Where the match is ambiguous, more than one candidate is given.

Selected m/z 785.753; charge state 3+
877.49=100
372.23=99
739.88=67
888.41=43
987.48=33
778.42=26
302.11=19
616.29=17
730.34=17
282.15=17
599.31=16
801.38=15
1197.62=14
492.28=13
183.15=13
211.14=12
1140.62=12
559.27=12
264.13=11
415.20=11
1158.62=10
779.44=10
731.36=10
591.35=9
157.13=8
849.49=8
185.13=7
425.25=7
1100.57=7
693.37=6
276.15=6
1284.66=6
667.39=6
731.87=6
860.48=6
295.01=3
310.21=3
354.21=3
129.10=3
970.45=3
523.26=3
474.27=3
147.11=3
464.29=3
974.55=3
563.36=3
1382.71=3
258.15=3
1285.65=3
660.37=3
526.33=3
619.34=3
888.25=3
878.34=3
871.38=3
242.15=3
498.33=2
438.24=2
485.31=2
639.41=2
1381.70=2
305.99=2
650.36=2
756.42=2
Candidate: ALGLASHQVPPSPLVSANGPGEEK
Assignment confidence: very high, 99%
Not ruled out: none close
Elemental formula: C103H167N29O34
Monoisotopic mass: 2354.2230 Da
Explained intensity: 72%
Bond coverage: 17 of 23
Source protein: Homer protein homolog 3 (HOMER3, Q9NSC5)
Organism: Homo sapiens
Measured neutral mass: 2354.237 Da
Order not shown by the fragments: A1-L2, L4-H7, P20-E22
Peaks accounted for:
ion	m/z
y1-H2O	129.10
y1	147.11
a2	157.13
int PL-CO	183.15
b2	185.13
int PL	211.14
b3	242.15
y2-H2O	258.15
int PPS-H2O	264.13
y2	276.15
int PPS	282.15
int PLV	310.21
int PPSPL	492.28
y5	559.27
int PPSPLV	591.35
y12++	599.31
y6	616.29
b13-H2O++	619.34
b7	650.36
y7	730.34
y15-NH3++	731.36
y15++	739.88
b8	778.42
y8	801.38
a9	849.49
b9-NH3	860.48
y9-NH3	871.38
b9	877.49
y9	888.41
y10-NH3	970.45
b10	974.55
y10	987.48
y11	1100.57
b12-H2O	1140.62
b12	1158.62
y12	1197.62
y13	1284.66
y14	1381.70
y14 13C	1382.71

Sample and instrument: Species of origin: Homo sapiens. Precursor fragmentation: HCD.